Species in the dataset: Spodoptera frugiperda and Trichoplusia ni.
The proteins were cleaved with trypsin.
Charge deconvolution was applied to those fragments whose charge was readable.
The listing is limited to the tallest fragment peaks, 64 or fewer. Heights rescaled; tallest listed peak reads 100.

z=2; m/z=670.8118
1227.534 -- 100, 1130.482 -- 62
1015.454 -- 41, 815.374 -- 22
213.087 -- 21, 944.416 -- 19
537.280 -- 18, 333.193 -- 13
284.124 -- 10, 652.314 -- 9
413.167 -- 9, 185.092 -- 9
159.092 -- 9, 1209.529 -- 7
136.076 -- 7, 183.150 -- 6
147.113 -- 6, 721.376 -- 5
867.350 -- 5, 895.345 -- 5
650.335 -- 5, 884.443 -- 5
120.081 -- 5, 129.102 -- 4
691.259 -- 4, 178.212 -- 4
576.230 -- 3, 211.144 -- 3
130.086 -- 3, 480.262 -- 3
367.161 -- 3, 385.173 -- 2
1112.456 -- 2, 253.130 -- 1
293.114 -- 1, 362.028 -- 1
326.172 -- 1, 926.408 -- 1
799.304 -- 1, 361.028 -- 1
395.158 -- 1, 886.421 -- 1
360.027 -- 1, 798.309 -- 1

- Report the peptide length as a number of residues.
  11 residues long.

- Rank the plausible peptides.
    IPDAEYDGFWK, high, 99%

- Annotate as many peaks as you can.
  * 147.11 = y1
* 333.19 = y2
* 480.26 = y3
* 537.28 = y4
* 652.31 = y5
* 815.37 = y6
* 944.42 = y7
* 1015.45 = y8
* 1130.48 = y9
* 1227.53 = y10
* 211.14 = b2
* 326.17 = b3
* 129.10 = y1-H2O
* 130.09 = y1-NH3
* 926.41 = y7-H2O
* 1209.53 = y10-H2O
* 183.15 = a2
* 185.09 = int(PD-CO)
* 213.09 = int(PD)
* 284.12 = int(PDA)
* 293.11 = int(EY)
* 413.17 = int(PDAE)
* 576.23 = int(PDAEY)
* 691.26 = int(PDAEYD)
* 120.08 = F immonium
* 136.08 = Y immonium
* 159.09 = W immonium

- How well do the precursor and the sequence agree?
  Calculated m/z: 670.8115; error: +0.4 ppm.